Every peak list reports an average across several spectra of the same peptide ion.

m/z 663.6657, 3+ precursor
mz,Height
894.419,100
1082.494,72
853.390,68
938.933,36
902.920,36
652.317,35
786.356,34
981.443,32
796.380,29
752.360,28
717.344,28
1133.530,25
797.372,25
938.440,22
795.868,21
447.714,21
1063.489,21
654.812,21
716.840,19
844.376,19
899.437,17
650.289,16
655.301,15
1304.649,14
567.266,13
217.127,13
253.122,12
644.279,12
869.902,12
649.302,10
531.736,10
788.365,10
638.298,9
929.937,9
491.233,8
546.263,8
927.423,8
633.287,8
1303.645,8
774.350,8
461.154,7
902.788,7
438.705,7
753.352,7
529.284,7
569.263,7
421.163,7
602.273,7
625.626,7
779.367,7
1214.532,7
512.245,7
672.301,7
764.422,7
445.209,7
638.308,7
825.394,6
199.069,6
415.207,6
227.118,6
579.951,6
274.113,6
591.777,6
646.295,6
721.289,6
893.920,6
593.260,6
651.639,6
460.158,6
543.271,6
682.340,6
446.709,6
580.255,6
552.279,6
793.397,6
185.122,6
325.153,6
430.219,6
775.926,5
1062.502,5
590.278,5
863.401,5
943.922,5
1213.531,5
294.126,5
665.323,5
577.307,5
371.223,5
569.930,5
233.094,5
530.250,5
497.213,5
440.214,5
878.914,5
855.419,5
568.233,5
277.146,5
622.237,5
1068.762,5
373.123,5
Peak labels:
mz,ion
185.122,b_2
253.122,y_2
325.153,y_6++
512.245,y_5
567.266,y_10++
569.263,y_16+++
649.302,y_6
652.317,y_12++
716.840,y_13++
717.344,y_13++ isotope
752.360,y_14++
786.356,y_7
795.868,y_15++
796.380,y_15++ isotope
844.376,y_16-H2O++
853.390,y_16++
893.920,y_17-H2O++
899.437,y_8
902.920,y_17++
938.440,y_18++
938.933,y_18++ isotope
1062.502,y_9
1133.530,y_10
1303.645,y_12
Call: IAVDSAEGIAYLHHSATPH
How sure: firm
Other contenders: none
Intensity explained: 39%
Cleavages seen: 14 of 18
Order taken from the database: G8-I9, S15-T17, P18-H19

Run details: The sample material stems from Zea mays. Frag. method: CID.